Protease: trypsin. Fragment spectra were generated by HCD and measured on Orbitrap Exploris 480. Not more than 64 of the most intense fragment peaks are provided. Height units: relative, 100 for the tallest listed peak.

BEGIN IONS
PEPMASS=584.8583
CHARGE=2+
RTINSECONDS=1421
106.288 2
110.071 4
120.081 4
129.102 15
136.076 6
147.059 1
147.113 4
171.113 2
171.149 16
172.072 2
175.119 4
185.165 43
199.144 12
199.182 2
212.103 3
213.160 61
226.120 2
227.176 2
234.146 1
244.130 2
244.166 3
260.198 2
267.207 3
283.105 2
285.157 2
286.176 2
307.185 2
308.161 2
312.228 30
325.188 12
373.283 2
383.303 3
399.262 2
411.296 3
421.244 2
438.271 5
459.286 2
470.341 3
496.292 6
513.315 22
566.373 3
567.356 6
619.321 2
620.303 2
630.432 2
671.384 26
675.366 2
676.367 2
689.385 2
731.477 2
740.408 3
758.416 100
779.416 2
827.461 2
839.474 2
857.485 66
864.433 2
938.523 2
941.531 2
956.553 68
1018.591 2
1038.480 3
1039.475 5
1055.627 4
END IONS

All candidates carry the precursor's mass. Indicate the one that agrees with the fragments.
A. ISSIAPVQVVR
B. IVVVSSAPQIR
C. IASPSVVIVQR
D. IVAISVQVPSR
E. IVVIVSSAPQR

B, i.e. IVVVSSAPQIR.

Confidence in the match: 0.99
Matched peaks:
m/z 171.149: internal VV-CO
m/z 175.119: y1
m/z 185.165: a2
m/z 199.144: internal VV
m/z 213.160: b2
m/z 226.120: internal PQ
m/z 286.176: internal VVS
m/z 312.228: b3
m/z 383.303: a4
m/z 411.296: b4
m/z 496.292: y4-NH3
m/z 513.315: y4
m/z 567.356: b6-H2O
m/z 671.384: y6
m/z 740.408: y7-H2O
m/z 758.416: y7
m/z 839.474: y8-H2O
m/z 857.485: y8
m/z 956.553: y9
m/z 1055.627: y10